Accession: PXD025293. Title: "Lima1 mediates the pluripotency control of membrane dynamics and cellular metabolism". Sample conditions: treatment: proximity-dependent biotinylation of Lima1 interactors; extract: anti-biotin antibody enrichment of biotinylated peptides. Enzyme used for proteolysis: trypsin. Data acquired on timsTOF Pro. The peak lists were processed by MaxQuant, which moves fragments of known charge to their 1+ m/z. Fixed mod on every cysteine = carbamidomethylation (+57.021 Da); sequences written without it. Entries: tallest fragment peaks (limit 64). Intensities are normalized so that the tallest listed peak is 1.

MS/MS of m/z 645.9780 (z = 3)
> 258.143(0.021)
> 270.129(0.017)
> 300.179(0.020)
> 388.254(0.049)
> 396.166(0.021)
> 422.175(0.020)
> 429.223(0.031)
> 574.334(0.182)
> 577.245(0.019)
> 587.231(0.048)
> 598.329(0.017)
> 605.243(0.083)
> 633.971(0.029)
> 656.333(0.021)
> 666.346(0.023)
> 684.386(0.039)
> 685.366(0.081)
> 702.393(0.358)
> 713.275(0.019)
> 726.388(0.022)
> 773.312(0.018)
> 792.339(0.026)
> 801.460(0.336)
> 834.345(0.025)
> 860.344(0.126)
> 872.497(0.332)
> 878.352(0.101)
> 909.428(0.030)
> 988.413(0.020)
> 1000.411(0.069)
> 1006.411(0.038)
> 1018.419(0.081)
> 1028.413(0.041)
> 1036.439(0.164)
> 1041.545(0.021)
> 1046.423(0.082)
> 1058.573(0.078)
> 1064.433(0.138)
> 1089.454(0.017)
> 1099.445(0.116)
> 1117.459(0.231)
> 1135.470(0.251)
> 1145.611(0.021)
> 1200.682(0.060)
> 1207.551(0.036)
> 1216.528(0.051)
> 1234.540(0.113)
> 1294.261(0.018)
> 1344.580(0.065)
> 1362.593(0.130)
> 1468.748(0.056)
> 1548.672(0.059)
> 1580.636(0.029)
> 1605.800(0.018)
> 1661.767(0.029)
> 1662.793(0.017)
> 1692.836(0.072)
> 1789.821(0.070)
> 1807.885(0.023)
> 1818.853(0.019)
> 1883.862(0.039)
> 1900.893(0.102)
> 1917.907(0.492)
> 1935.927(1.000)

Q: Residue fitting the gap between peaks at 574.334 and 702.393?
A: The spacing comes out at 128.059. That corresponds to glutamine (Q), residue mass 128.059.

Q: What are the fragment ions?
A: y2-NH3 at 258.143, y3 at 388.254, b6++ at 396.166, y4 at 574.334, a5 at 577.245, b5-H2O at 587.231, b5 at 605.243, y10++ at 666.346, y5-NH3 at 685.366, y5 at 702.393, b6-H2O at 773.312, y6 at 801.460, b7-H2O at 860.344, y7 at 872.497, b7 at 878.352, a8 at 1036.439, y8-NH3 at 1041.545, b8-H2O at 1046.423, y8 at 1058.573, b8 at 1064.433, b9-H2O at 1117.459, b9 at 1135.470, y9 at 1145.611, b10-H2O at 1216.528, b10 at 1234.540, b11-H2O at 1344.580, b11 at 1362.593, y11 at 1468.748, b12 at 1548.672, y12 at 1605.800, b13 at 1661.767, y13 at 1692.836, b14 at 1789.821, precursor at 1935.927

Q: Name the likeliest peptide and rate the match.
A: ENSHHWSWAVQWLQK [almost certain]

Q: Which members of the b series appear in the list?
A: b5, b6, b7, b8, b9, b10, b11, b12, b13 and b14.

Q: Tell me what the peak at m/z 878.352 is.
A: m/z 878.352: b7, the first 7 residues (ENSHHWS), charge 1+.